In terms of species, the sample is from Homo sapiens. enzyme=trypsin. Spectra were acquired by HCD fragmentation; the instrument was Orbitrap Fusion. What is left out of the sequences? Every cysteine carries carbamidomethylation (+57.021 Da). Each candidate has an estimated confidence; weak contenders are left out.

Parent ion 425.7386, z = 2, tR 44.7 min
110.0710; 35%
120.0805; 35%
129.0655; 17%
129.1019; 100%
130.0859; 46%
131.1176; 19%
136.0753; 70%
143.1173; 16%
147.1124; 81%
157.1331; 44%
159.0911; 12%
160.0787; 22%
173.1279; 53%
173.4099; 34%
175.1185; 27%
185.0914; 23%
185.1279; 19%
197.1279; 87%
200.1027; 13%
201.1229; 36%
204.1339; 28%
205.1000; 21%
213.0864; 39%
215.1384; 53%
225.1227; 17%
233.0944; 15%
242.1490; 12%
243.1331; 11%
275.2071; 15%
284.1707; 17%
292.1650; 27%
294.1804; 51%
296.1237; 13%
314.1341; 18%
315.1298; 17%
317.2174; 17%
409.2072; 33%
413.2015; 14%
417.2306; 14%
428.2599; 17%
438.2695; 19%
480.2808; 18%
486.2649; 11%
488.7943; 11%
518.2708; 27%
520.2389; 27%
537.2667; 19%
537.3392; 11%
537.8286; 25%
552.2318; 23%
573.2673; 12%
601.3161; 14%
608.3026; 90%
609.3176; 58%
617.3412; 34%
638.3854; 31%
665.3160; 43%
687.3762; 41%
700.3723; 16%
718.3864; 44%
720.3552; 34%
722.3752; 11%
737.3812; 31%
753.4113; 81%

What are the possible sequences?
PDTVYKK - very high

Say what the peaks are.
ion	m/z
y1-H2O	129.1019
y1-NH3	130.0859
imm(Y)	136.0753
y1	147.1124
a2	185.0914
b2	213.0864
y2	275.2071
b3-H2O	296.1237
b3	314.1341
b4	413.2015
y3	438.2695
y4	537.3392
y5	638.3854
y6	753.4113

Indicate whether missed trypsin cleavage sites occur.
1 skipped, after K6.

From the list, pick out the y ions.
y1, y2, y3, y4, y5 and y6.

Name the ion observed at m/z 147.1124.
The ion at m/z 147.1124 is y1, corresponding to the last residue (K), charge 1+.